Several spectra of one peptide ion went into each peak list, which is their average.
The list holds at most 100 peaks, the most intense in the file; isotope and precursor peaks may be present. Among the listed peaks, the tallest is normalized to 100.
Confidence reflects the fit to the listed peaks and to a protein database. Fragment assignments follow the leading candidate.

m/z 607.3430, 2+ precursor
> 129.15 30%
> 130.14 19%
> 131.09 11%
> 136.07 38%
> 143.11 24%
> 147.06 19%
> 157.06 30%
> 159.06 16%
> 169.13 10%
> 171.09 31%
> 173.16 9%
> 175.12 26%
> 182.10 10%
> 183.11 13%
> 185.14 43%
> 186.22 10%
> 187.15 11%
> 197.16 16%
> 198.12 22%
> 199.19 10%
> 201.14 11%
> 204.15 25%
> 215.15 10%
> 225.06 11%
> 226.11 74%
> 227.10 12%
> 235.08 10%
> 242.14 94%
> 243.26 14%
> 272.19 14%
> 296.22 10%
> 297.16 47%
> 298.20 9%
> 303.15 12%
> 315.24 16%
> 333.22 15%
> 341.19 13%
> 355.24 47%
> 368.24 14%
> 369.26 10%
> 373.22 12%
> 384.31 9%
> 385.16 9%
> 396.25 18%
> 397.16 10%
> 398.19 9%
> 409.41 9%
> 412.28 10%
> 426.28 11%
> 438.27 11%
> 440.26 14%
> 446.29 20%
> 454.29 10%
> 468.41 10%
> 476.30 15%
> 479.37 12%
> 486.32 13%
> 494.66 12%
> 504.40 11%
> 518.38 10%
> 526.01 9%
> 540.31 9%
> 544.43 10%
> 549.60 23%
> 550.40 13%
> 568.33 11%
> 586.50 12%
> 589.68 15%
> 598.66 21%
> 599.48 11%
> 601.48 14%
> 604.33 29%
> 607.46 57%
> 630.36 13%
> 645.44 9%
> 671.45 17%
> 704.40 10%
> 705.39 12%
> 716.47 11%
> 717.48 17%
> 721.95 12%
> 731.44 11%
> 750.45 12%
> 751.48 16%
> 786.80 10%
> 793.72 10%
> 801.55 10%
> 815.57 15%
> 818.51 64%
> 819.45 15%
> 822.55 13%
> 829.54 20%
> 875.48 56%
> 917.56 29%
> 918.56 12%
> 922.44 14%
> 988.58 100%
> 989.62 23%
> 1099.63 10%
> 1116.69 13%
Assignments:
y_1 147.06
y_2 204.15
y_3 333.22
y_4 446.29
y_6 604.33
y_7 717.48
y_8 818.51
y_9 917.56
y_10 988.58
y_11 1116.69
b_2 226.11
b_3 297.16
b_4 396.25
y_1-H2O 129.15
y_2-NH3 187.15
y_11-NH3 1099.63
b_8-H2O 750.45
a_2 198.12
a_4 368.24
y_8 isotope 819.45
y_9 isotope 918.56
y_10 isotope 989.62
Top hit: PQAVTISALEGK [0.99]
Elemental formula: C53H92N14O18
Calculated mass: 1212.6714 Da
Matched intensity: 33%
Backbone bonds with an ion: 10 of 11

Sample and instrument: Organism of origin: Zea mays. Fragmentation used: HCD. The fragment scans are low resolution (about ±0.5 m/z).